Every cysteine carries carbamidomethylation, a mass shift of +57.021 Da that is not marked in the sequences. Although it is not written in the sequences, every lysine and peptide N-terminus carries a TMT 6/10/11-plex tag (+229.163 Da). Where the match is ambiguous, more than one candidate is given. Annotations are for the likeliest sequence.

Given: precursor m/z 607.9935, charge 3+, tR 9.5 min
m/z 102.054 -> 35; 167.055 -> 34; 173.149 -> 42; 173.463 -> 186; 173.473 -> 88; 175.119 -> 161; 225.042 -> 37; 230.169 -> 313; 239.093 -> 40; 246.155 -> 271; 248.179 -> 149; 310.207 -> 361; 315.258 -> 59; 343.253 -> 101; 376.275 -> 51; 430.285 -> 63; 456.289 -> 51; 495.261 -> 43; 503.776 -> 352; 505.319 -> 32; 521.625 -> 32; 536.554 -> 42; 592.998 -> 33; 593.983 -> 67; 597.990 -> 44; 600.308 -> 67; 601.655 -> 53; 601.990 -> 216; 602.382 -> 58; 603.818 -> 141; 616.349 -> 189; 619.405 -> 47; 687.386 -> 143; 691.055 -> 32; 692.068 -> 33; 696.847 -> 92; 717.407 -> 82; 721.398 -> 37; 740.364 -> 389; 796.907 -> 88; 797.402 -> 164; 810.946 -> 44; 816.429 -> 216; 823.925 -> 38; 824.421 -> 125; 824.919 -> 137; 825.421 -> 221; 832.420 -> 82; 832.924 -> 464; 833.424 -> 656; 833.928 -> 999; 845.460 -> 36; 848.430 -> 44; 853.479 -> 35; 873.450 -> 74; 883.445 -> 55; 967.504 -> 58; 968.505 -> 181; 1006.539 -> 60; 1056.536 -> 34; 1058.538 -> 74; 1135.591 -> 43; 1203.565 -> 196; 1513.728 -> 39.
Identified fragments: 175.119 = y1 +R, 619.405 = y3 +SK, 310.207 = y3++, 1006.539 = y7, 503.776 = y7++, 1135.591 = y8 +E, 603.818 = y9++ +A, 696.847 = y11++ +GE, 740.364 = y12++ +S, 343.253 = b1 +L, 430.285 = b2 +S, 616.349 = b4 +GE, 687.386 = b5 +A, 816.429 = b6 +E, 873.450 = b7 +G, 1203.565 = b10 +SQD, 602.382 = y3-NH3, 717.407 = y4-NH3, 845.460 = y5-NH3, 495.261 = y7-NH3++, 315.258 = a1, 601.990 = p-H2O+++, 102.054 = Imm-E, 230.169 = intact tag
Leading candidate: LSGEAEGSQDSKR
Conf.: 99%
Mods: only the fixed ones; Calculated monoisotopic mass: 1820.9634 Da; Mass error: -2.6 ppm; Matched intensity: 41%; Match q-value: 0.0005; Source protein: RNA helicase (CTHT_0005780, G0RY84); Residues the ladder does not order: G3-E4, S8-D10, S11-K12

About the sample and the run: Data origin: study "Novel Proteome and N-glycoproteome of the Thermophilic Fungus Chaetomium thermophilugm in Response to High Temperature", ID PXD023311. The biological source of the sample is Thermochaetoides thermophila. Recorded for this sample: strain: CGMCC 3.17990; material: mycelium; medium: CCM medium; time: 3 days growth; temperature: 30, 50 and 55 °C mixed in one TMT set; fraction: 7. Proteins were cut into peptides with trypsin. Recorded with HCD fragmentation (instrument: Q Exactive Plus).